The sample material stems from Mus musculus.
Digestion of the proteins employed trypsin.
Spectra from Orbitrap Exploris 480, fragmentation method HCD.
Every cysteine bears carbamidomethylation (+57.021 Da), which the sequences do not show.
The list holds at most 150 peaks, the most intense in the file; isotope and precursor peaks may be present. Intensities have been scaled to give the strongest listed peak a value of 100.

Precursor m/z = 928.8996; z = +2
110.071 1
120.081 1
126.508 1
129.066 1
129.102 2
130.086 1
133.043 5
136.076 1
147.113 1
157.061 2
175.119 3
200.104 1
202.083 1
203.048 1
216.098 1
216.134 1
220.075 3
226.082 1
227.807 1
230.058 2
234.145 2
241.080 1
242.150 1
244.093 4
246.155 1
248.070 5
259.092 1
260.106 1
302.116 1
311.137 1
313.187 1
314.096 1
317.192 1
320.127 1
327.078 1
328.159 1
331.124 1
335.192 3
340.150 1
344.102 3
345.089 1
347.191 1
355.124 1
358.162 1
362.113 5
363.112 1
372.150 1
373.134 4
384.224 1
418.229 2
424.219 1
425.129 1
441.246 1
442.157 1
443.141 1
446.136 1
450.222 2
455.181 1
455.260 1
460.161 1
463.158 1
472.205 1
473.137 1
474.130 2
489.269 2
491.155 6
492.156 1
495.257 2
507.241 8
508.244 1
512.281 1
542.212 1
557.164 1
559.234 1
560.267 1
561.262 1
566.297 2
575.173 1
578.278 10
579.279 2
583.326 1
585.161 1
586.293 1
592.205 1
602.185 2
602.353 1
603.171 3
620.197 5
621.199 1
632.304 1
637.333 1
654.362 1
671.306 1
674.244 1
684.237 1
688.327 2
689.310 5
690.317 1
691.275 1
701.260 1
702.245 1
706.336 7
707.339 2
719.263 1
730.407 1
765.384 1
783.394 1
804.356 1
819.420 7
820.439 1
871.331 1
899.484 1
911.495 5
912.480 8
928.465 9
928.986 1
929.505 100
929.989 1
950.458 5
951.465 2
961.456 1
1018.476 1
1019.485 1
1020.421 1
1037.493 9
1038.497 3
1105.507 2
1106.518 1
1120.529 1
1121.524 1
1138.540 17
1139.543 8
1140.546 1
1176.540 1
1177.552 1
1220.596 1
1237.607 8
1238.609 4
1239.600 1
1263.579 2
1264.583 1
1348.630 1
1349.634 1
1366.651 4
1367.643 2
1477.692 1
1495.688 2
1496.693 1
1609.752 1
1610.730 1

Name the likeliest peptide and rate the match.
CSNEEVTSMIQAGDTSK
Confidence: very high
Not ruled out: none in contention

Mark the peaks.
int(AG) 129.066
y1-H2O 129.102
y1-NH3 130.086
a1 133.043
y1 147.113
int(QA) 200.104
int(SN) 202.083
int(NE-CO) 216.098
y2-H2O 216.134
a2 220.075
int(NE-H2O) 226.082
b2-H2O 230.058
y2 234.145
int(EE-H2O) 241.080
int(IQ) 242.150
int(NE) 244.093
b2 248.070
int(EE) 259.092
int(TSM-H2O) 302.116
int(IQA) 313.187
int(TSM) 320.127
int(SNE) 331.124
y3 335.192
int(EEV-H2O) 340.150
b3-H2O 344.102
b3-NH3 345.089
int(NEE-H2O) 355.124
int(EEV) 358.162
b3 362.113
int(QAGD) 372.150
int(NEE) 373.134
y4 450.222
a4 463.158
int(NEEV) 472.205
b4-NH3 474.130
b4 491.155
b4 M+1 492.156
y5 507.241
y5 M+1 508.244
y6-H2O 560.267
y6 578.278
y6 M+1 579.279
a5 592.205
b5-H2O 602.185
b5-NH3 603.171
b5 620.197
b5 M+1 621.199
y7-H2O 688.327
y7-NH3 689.310
y7-NH3 M+1 690.317
a6 691.275
b6-H2O 701.260
b6-NH3 702.245
y7 706.336
y7 M+1 707.339
b6 719.263
y8 819.420
y9 950.458
y9 M+1 951.465
y10-H2O 1019.485
y10 1037.493
y10 M+1 1038.497
y11-H2O 1120.529
y11-H2O M+1 1121.524
y11 1138.540
y11 M+1 1139.543
y11 M+2 1140.546
y12 1237.607
y12 M+1 1238.609
y13-H2O 1348.630
y13-H2O M+1 1349.634
y13 1366.651
y13 M+1 1367.643
y14-H2O 1477.692
y14 1495.688
y14 M+1 1496.693

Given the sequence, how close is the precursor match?
Calculated m/z: 928.9037; error: -4.4 ppm.

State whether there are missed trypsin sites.
None.

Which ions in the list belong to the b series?
b2, b3, b4, b5 and b6.

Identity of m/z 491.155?
m/z 491.155 represents b4, namely the first 4 residues (CSNE), charge 1+.